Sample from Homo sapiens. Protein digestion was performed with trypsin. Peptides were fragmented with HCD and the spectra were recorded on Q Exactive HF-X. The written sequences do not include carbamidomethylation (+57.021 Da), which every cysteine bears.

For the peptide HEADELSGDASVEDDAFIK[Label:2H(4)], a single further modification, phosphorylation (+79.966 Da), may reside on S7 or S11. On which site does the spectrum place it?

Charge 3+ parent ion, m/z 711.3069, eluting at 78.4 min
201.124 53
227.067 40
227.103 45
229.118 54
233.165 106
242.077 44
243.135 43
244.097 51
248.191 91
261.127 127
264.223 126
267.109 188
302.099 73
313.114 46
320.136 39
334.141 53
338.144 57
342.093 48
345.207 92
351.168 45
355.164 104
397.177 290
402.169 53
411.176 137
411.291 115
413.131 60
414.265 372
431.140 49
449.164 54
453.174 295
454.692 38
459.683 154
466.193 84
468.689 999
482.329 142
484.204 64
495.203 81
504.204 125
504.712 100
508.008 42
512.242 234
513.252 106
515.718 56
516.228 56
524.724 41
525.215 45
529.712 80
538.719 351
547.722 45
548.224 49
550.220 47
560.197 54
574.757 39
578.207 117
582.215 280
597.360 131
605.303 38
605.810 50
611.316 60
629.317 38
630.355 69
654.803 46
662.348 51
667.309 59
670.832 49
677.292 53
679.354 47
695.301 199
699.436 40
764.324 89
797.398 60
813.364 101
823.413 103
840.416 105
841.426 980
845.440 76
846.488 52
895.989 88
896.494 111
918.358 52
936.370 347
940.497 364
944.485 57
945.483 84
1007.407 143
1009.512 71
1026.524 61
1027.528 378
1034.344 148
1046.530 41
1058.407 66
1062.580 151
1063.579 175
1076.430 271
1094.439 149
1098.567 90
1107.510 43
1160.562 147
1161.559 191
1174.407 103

S7 carries the modification: HEADELS[Phospho]GDASVEDDAFIK[Label:2H(4)]. The evidence from y9 at 1027.528, b9 at 1034.344 and y10 at 1098.567 fits S7 and not S11.

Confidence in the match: confident
Interpreted peaks: 201.124 int VE-CO, 229.118 int VE, 243.135 int EL, 264.223 y2, 267.109 b2, 302.099 int DDA, 320.136 b3-H2O, 334.141 int DAF, 338.144 b3, 411.176 b8-H3PO4^2, 411.291 y3, 431.140 int EDDA, 453.174 b4, 468.689 b9-H3PO4^2, 482.329 y4, 504.204 b10-H3PO4^2, 547.722 b11-H3PO4^2, 548.224 b11-H3PO4^2 13C, 582.215 b5, 597.360 y5, 667.309 a6, 677.292 b6-H2O, 695.301 b6, 764.324 b7-H3PO4, 823.413 y7-H2O, 841.426 y7, 936.370 b9-H3PO4, 940.497 y8, 1007.407 b10-H3PO4, 1009.512 y9-H2O, 1027.528 y9, 1034.344 b9, 1094.439 b11-H3PO4, 1098.567 y10, 1174.407 b11-H2O